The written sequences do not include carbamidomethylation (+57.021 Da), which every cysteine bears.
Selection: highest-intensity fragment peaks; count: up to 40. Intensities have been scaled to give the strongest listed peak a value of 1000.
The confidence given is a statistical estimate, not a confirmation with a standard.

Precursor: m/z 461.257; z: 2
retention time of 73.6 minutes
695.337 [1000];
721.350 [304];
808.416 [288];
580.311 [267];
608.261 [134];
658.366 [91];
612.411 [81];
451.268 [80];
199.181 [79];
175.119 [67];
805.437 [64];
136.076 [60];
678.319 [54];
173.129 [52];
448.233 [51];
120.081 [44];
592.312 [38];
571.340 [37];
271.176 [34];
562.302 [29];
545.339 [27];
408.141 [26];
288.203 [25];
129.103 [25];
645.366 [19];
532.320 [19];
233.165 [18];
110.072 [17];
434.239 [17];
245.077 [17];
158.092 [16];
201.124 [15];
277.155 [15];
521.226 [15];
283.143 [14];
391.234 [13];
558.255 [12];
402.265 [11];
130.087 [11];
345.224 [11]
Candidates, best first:
  LIDEYLR: 0.98
Mods: none; Intensity explained: 64%; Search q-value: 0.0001; Residues the ladder does not order: none
Identified fragments: 695.34 = y5, 808.42 = y6, 580.31 = y4, 451.27 = y3, 199.18 = a2, 175.12 = y1, 136.08 = Imm-Y, 271.18 = y2-NH3, 562.30 = y4-H2O, 408.14 = DEY internal, 288.20 = y2, 434.24 = y3-NH3, 245.08 = DE internal, 158.09 = y1-NH3, 277.16 = YL internal, 521.23 = IDEY internal

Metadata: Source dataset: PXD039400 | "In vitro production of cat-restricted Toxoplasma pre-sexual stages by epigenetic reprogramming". The study covers Homo sapiens and Toxoplasma gondii RH. The sample: strain: RH AP2XII-1 mAID / AP2XI-2 mAID; material: infected human foreskin fibroblast cells; genotype: AP2XII-1 and AP2XI-2 conditional double knockdown (auxin-inducible degron); treatment: indole-3-acetic acid (AP2 depletion); time: 48 h; medium: DMEM with 10% fetal bovine serum. Digestion was done with trypsin. Tandem mass spectra were obtained on Q Exactive HF.